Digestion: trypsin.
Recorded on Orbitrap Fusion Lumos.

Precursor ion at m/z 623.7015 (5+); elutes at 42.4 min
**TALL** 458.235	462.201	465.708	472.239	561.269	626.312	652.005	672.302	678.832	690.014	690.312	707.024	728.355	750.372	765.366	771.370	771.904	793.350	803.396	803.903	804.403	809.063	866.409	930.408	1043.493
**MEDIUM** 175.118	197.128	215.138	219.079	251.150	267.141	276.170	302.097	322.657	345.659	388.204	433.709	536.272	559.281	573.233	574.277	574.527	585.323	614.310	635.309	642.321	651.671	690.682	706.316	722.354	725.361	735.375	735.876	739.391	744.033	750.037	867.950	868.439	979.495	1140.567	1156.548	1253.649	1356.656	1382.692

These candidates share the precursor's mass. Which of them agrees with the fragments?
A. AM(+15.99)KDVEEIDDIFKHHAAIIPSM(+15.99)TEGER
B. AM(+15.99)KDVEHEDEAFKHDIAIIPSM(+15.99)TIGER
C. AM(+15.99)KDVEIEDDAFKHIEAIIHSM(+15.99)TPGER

The answer is C, AM(+15.99)KDVEIEDDAFKHIEAIIHSM(+15.99)TPGER.

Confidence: 99%
Peak labels:
m/z 175.12: y1
m/z 219.08: b2
m/z 251.15: int(HI)
m/z 276.17: int(FK)
m/z 302.10: int(DDA)
m/z 345.66: b6^2+
m/z 433.71: y8-CH4SO^2+
m/z 458.24: y4
m/z 462.20: b4
m/z 465.71: y8^2+
m/z 472.24: int(KDVE)
m/z 536.27: y14^3+
m/z 559.28: y5
m/z 561.27: b5
m/z 573.23: b10-NH3^2+
m/z 614.31: y11^2+
m/z 626.31: b6-CH4SO
m/z 642.32: y6-CH4SO
m/z 651.67: y17^3+
m/z 652.01: y17^3+ 13C
m/z 672.30: b6-H2O
m/z 678.83: y12^2+
m/z 690.01: y18^3+
m/z 690.31: b6
m/z 706.32: y6
m/z 728.36: y19^3+
m/z 735.38: y13^2+
m/z 735.88: y13^2+ 13C
m/z 771.37: y20^3+
m/z 771.90: y14-CH4SO^2+
m/z 793.35: y7
m/z 803.40: b7
m/z 803.90: y14^2+
m/z 804.40: y14^2+ 13C
m/z 809.06: y21^3+
m/z 866.41: y8-CH4SO
m/z 867.95: y15^2+
m/z 868.44: b8-CH4SO
m/z 930.41: y8
m/z 979.50: y9-CH4SO
m/z 1043.49: y9
m/z 1156.55: y20^2+
m/z 1356.66: y12